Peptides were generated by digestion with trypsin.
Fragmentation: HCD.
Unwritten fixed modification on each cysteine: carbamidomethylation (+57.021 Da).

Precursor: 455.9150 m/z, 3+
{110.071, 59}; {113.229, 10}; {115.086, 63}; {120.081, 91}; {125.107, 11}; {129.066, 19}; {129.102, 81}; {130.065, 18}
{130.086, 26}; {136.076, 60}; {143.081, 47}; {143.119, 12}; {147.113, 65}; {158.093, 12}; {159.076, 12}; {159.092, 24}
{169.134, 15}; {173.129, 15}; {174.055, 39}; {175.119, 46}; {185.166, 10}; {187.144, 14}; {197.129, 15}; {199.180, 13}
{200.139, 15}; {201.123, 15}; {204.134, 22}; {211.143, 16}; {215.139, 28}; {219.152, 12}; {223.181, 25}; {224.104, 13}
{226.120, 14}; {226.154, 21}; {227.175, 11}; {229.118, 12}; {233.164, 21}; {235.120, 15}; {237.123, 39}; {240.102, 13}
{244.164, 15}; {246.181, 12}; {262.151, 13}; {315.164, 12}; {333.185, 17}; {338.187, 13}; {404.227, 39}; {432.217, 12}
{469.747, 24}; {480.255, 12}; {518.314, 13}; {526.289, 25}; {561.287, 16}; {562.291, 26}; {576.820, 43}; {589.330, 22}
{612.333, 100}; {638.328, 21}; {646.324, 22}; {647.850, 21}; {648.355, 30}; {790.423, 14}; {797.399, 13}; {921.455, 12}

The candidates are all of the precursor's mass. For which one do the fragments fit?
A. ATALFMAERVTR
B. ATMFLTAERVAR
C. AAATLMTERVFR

Best fit: C

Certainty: near certain
Assigned peaks: 115.09 [a2+], 120.08 [imm(F)], 143.08 [b2+], 158.09 [y1-NH3+], 175.12 [y1+], 315.16 [b4+], 404.23 [y6++], 469.75 [y7++], 526.29 [y8++], 612.33 [y10++], 647.85 [y11++], 648.36 [y11++ M+1], 790.42 [y6-NH3+], 921.46 [y7-NH3+]